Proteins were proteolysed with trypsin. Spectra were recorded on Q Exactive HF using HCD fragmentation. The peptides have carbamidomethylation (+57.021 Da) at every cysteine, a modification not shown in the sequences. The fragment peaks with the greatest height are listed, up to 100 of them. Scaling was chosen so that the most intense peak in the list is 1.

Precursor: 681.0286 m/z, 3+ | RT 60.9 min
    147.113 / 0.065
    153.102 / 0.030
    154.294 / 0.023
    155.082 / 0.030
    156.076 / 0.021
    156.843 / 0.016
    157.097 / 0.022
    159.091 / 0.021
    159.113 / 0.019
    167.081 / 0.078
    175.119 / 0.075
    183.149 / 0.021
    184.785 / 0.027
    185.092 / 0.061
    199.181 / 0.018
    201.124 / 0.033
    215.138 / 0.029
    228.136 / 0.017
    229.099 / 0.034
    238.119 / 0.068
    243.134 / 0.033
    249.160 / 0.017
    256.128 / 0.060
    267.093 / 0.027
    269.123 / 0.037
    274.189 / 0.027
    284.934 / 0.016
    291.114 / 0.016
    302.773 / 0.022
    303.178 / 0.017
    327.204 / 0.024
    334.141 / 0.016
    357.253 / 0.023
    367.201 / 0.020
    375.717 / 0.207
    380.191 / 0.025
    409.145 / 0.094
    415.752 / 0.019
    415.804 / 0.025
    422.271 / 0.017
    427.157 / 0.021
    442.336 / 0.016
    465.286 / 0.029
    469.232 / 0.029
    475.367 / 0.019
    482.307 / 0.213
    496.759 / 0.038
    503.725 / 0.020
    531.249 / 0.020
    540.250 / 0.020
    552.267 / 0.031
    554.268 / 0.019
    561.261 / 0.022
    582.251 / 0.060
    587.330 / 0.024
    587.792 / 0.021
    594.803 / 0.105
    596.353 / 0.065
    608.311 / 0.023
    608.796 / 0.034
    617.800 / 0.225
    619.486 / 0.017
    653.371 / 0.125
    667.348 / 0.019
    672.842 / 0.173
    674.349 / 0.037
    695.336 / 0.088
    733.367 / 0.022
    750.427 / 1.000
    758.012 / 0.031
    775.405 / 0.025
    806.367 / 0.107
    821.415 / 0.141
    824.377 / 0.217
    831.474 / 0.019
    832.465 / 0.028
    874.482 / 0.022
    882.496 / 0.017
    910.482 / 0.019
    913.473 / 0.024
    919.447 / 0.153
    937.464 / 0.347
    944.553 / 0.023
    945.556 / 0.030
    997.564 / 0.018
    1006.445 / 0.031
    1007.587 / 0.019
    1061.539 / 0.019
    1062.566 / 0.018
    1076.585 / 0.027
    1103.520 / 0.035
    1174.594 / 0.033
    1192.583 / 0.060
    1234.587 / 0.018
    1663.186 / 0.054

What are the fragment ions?
175.119 = y1 +R, 482.307 = y4 +PPL, 596.353 = y5 +N, 653.371 = y6 +G, 750.427 = y7 +P, 375.717 = y7^2+, 582.251 = b5, 695.336 = b6 +I, 824.377 = b7 +E, 937.464 = b8 +I, 469.232 = b8^2+, 1192.583 = b11 +PSA, 465.286 = y4-NH3, 367.201 = y7-NH3^2+, 832.465 = y8-NH3, 806.367 = b7-H2O, 919.447 = b8-H2O, 552.267 = b10-H2O^2+, 587.792 = b11-H2O^2+, 155.082 = int(PG), 157.097 = int(PS-CO), 167.081 = int(PS-H2O), 185.092 = int(PS), 201.124 = int(SI), 215.138 = int(IE-CO), 238.119 = int(PSA-H2O), 243.134 = int(IE), 256.128 = int(PSA), 269.123 = int(PGN), 380.191 = int(HIE)

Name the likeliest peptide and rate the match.
ESIDHIEIPSAVPGNPPLR (very strong)

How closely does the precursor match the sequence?
Compared with the calculated m/z (681.0286), the error amounts to 0.0 ppm.

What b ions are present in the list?
b5, b6, b7, b8 and b11.

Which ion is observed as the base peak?
It is y7 at m/z 750.427: the last 7 residues (PGNPPLR), charge 1+.

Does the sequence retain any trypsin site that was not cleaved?
Count: 0.